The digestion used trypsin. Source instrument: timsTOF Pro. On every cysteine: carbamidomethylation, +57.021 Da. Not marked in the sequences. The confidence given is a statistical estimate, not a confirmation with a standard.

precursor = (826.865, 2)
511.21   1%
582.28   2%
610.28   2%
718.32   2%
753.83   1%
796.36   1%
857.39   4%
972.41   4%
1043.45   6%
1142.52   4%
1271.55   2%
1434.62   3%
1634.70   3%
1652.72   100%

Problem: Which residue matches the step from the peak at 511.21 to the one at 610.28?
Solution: Difference 99.07, in line with valine (V) (residue mass 99.07).

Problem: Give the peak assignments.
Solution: 511.21: b4; 610.28: b5; 796.36: b7; 857.39: y7; 972.41: y8; 1043.45: y9; 1142.52: y10; 1271.55: y11; 1434.62: y12; 1652.72: precursor

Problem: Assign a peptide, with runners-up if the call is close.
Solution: FAYEVADGCHDQIK 99%

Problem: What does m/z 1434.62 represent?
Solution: For m/z 1434.62, the assignment is y12: the last 12 residues (YEVADGCHDQIK), charge 1+.

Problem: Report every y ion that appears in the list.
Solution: y7, y8, y9, y10, y11 and y12.

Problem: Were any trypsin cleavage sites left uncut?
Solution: Missed cleavages: none.